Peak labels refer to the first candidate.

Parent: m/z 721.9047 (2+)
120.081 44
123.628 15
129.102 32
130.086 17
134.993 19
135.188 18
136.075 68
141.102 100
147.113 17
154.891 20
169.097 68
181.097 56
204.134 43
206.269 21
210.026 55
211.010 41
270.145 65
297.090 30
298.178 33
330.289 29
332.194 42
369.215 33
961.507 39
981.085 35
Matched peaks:
y1 +K: 147.11
y2 +G: 204.13
y4 +GA: 332.19
y10: 961.51
b2 +AP: 169.10
b3 +T: 270.15
b4 +V: 369.22
y1-H2O: 129.10
y1-NH3: 130.09
a2: 141.10
int. PTV: 298.18
Peptide: APTVILM(+15.99)AGLQGAGK
Confidence: confident, 99%
Molecular formula: C63H111N17O19S
Calculated monoisotopic mass: 1441.7963 Da
Precursor mass error: -1.0 ppm
Share of listed intensity explained: 52%
Bonds covered: 7 of 14
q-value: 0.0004
Precursor neutral mass: 1441.795 Da
Order taken from the database: A1-P2, L6-Q11, G12-A13

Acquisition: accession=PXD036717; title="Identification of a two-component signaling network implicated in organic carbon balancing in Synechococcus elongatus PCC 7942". Sampled organism(s): Synechococcus elongatus PCC 7942 = FACHB-805. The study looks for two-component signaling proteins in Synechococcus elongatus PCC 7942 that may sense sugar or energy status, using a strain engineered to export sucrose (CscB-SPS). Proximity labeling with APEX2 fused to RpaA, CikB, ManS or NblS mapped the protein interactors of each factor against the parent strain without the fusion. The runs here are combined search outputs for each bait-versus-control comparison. Experimental condition: strain: PCC 7942; material: cells; genotype: sucrose export strain (CscB-SPS); extract: streptavidin-enriched biotinylated proteins; comparison: CikB-APEX2 bait versus parent strain without fusion. The peptides come from proteins digested with trypsin. Mass spectrometer: Q Exactive. Note that fragments of known charge are reported as if singly charged.